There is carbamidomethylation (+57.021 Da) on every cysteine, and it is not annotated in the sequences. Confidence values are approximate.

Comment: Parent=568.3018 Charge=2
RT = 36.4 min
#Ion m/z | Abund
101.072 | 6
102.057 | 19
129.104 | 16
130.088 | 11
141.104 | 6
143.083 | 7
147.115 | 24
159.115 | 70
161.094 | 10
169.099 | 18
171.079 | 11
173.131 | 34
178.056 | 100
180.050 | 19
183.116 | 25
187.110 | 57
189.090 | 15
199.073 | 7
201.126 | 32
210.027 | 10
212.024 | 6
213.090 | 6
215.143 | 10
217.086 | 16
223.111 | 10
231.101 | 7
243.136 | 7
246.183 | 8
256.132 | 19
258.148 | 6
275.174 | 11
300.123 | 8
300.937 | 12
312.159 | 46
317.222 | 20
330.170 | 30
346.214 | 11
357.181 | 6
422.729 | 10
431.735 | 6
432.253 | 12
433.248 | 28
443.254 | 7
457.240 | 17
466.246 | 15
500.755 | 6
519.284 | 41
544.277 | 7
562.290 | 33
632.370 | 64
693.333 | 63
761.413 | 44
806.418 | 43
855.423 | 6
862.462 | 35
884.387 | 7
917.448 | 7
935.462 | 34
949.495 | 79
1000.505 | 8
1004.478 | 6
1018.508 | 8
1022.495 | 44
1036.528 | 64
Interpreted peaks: 147.115 [y1]; 246.183 [y2]; 317.222 [y3]; 432.253 [y4]; 519.284 [y5]; 632.370 [y6]; 761.413 [y7]; 862.462 [y8]; 431.735 [y8++]; 949.495 [y9]; 1036.528 [y10]; 187.110 [b2]; 129.104 [y1-H2O]; 130.088 [y1-NH3]; 422.729 [y8-H2O++]; 466.246 [y9-H2O++]; 1018.508 [y10-H2O]; 169.099 [b2-H2O]; 256.132 [b3-H2O]; 357.181 [b4-H2O]; 159.115 [a2]; 161.094 [int(ST-CO)]; 171.079 [int(ST-H2O)]; 189.090 [int(ST)]; 213.090 [int(TE-H2O)]; 215.143 [int(EL-CO)]; 231.101 [int(TE)]; 243.136 [int(EL)]; 102.057 [immonium E]
Top hit: VSSTELSDAVK
Match probability: 0.99
Mods: none
Precursor error: +10.7 ppm
Explained intensity: 50%
Bond coverage: 10 of 10
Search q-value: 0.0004
Observed mass: 1134.589 Da
Probable second peptide in the scan: LSELMESAQK, 2+, precursor 568.30. Ions: 201.126 [b2]; 275.174 [y2]; 330.170 [b3]; 346.214 [y3]; 433.248 [y4]; 443.254 [b4]; 562.290 [y5]; 693.333 [y6]; 806.418 [y7]; 935.462 [y8]; 1022.495 [y9]

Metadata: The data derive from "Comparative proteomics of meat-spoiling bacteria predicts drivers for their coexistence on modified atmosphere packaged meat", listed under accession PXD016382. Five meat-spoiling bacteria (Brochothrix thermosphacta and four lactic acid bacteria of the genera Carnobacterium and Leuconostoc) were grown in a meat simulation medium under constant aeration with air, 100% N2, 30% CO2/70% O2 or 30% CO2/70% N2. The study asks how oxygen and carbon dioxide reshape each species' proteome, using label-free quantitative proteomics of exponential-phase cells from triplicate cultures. The sample: material: bacterial cells; medium: meat simulation medium; time: exponential growth phase. Digestion enzyme: trypsin. The fragmentation method was HCD, and the measurements were made on Q Exactive HF-X.